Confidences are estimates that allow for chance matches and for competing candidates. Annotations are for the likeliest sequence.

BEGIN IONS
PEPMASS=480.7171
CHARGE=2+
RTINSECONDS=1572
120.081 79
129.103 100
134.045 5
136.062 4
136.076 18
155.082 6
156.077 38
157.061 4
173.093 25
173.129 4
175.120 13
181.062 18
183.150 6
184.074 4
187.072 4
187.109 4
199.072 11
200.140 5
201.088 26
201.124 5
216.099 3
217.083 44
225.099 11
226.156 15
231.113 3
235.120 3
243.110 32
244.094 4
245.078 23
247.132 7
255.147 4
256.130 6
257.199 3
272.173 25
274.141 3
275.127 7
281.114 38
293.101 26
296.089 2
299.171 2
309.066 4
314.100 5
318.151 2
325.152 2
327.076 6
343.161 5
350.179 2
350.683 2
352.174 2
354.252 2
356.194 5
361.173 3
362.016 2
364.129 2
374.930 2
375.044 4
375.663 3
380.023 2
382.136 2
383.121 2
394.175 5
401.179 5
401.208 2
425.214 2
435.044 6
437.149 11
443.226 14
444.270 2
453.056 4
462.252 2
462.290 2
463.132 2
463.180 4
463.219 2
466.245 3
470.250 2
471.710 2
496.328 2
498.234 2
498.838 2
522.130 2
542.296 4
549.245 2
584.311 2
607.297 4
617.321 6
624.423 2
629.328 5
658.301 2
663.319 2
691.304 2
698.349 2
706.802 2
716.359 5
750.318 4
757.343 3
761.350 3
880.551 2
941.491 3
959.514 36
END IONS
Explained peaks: a2 (217.083), y1 (156.077), y2 (243.110), b2 (245.078), y4 (443.226), y2-H2O (225.099), int SSV-H2O (256.130), y3 (356.194), y6 (629.328), y7 (716.359), b3-H2O (314.100), y5 (542.296), int SSV (274.141), int SSVS (361.173), y4-H2O (425.214), y7-H2O (698.349), prec-H2O^2 (471.710)
Peptide: DESSVSISH (0.99)
Modifications: none
Elemental formula: C38H61N11O18
Bonds covered: 7 of 8
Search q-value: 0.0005
Source protein: Atos homolog protein A (ATOSA, Q32MH5)
Position in protein: 536-544
Order taken from the database: D1-E2

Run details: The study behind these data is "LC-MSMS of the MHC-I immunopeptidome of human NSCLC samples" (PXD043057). organism=Homo sapiens. Recorded for this sample: material: lung tumor tissue; clinical group: non-small cell lung carcinoma; extract: MHC class I immunoprecipitation (W6/32), eluted peptides. Protease digestion: not performed. Measurements were performed with orbitrap as the instrument.